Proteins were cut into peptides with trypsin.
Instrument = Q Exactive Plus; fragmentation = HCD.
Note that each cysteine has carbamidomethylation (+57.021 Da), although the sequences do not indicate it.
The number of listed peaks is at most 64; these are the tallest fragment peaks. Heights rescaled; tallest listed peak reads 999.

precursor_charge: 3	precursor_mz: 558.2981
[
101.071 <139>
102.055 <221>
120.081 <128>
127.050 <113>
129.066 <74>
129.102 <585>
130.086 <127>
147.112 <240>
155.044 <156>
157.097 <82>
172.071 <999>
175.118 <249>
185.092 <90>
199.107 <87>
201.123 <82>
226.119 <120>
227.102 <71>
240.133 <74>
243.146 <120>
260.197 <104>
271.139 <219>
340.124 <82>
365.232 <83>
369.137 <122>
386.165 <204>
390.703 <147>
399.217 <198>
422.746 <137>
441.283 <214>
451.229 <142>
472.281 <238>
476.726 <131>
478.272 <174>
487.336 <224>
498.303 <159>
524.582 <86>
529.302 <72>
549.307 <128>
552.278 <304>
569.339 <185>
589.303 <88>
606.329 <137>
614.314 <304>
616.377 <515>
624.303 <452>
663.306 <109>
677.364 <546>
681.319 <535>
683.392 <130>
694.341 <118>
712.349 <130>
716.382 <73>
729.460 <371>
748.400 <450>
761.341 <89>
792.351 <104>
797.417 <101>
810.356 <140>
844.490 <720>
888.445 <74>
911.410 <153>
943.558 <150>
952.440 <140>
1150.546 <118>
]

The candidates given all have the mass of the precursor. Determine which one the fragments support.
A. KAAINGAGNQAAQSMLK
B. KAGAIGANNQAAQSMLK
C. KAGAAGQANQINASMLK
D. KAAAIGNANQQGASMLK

Candidate B. Matched b and y ions by option: 10 for A, 12 for B, 4 for C and 5 for D.

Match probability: 99%
Interpreted peaks: 101.071 (imm Q) | 120.081 (b3-H2O++) | 129.102 (y1-H2O+) | 130.086 (y1-NH3+) | 147.112 (y1+) | 240.133 (b3-NH3+) | 260.197 (y2+) | 390.703 (b9-NH3++) | 399.217 (b9++) | 441.283 (b5+) | 478.272 (y4+) | 498.303 (b6+) | 569.339 (b7+) | 589.303 (y5-NH3+) | 606.329 (y5+) | 677.364 (y6+) | 683.392 (b8+) | 748.400 (y7+) | 797.417 (b9+)
Probable co-eluting peptide: GNVDIEALRK (2+), giving 172.071 (b2+) | 271.139 (b3+) | 386.165 (b4+) | 487.336 (y4+) | 616.377 (y5+) | 729.460 (y6+) | 844.490 (y7+) | 943.558 (y8+)